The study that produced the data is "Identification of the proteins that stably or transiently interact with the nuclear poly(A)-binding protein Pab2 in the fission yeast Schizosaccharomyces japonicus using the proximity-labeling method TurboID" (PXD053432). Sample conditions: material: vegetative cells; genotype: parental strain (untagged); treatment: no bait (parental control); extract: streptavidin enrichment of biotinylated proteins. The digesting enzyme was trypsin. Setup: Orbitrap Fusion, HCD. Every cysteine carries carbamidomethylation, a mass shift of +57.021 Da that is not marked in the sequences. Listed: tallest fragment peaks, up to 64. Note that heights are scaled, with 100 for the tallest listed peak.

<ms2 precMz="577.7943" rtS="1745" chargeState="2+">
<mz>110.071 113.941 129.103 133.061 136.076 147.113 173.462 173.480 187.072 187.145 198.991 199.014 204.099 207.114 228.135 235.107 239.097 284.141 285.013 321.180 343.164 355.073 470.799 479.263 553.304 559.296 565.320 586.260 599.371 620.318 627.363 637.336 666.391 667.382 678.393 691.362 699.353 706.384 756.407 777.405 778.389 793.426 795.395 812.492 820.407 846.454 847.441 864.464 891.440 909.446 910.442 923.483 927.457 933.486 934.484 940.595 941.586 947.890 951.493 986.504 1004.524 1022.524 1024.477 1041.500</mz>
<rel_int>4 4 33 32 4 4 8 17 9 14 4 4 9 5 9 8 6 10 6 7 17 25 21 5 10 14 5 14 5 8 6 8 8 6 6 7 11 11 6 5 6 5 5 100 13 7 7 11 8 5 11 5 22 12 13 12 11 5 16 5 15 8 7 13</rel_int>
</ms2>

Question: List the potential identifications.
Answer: LNDLLHSASAN (confidence 0.99)

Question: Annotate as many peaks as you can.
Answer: 110.071 Imm-H; 133.061 y1; 187.072 y2-NH3; 204.099 y2; 228.135 b2; 343.164 b3; 479.263 internal DLLH; 586.260 y6; 678.393 a6; 699.353 y7; 706.384 b6; 793.426 b7; 795.395 y8-NH3; 846.454 b8-H2O; 847.441 b8-NH3; 864.464 b8; 909.446 y9-H2O; 910.442 y9-NH3; 927.457 y9; 933.486 b9-H2O; 934.484 b9-H2O iso1; 951.493 b9; 1004.524 b10-H2O; 1022.524 b10; 1024.477 y10-NH3; 1041.500 y10

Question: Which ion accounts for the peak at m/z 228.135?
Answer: At m/z 228.135: b2, corresponding to the first 2 residues (LN), charge 1+.

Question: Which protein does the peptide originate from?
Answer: Reticulon-like protein (rtn1, B6JZ25), residues 38 to 48.

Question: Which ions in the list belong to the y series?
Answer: y1, y2, y6, y7, y9 and y10.

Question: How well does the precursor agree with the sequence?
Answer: Theoretical m/z = 577.7937, thus error = +1.1 ppm.